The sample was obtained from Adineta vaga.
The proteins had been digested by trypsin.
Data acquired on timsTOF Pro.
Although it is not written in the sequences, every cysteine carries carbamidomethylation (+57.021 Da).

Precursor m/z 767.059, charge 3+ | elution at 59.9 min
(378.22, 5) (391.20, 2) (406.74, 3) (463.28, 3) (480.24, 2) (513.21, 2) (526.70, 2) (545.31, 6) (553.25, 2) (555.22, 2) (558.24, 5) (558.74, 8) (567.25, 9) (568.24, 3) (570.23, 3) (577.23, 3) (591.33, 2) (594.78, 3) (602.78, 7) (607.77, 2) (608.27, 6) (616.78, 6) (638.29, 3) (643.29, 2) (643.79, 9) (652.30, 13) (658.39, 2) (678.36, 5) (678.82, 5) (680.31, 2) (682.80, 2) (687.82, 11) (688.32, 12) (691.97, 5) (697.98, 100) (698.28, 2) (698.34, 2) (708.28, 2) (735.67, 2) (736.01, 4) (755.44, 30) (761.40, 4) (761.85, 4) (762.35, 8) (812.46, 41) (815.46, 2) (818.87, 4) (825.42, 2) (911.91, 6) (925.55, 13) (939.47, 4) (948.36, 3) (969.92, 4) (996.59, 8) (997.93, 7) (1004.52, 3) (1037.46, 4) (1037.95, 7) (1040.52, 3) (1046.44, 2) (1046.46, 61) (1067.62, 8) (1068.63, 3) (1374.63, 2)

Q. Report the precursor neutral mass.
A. Computed: 2298.155 Da. Method: (m/z − 1.00728) × 3.

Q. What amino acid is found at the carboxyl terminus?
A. It is arginine (R).

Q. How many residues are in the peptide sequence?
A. 20 residues long.

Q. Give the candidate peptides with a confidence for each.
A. QYVYNHCPAVAALGPIEQLR
Reliability: near certain, 99%

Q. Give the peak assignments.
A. y4 at 545.31; y5 at 658.39; y6 at 755.44; y6^2 at 378.22; y7 at 812.46; y7^2 at 406.74; y8 at 925.55; y8^2 at 463.28; y9 at 996.59; y10 at 1067.62; y18^2 at 1004.52; b3 at 391.20; b9^2 at 567.25; b10^2 at 616.78; b11^2 at 652.30; b12 at 1374.63; b12^2 at 687.82; b7-17 at 948.36; b9-18^2 at 558.24; b9-17^2 at 558.74; b10-18^2 at 607.77; b10-17^2 at 608.27; b11-18^2 at 643.29; b12-18^2 at 678.82; b12^2 iso1 at 688.32

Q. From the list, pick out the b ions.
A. b3, b9, b10, b11 and b12.

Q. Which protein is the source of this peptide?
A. Mitochondrial-processing peptidase subunit beta (IZO911_LOCUS26743, A0A814U3L7, Adineta steineri), residues 442 to 461 (other genes whose proteins hold it: 3).

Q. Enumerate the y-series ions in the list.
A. y4, y5, y6, y7, y8, y9, y10 and y18.

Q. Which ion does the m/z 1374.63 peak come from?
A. m/z 1374.63 is assigned as b12, that is, the first 12 residues (QYVYNHCPAVAA), charge 1+.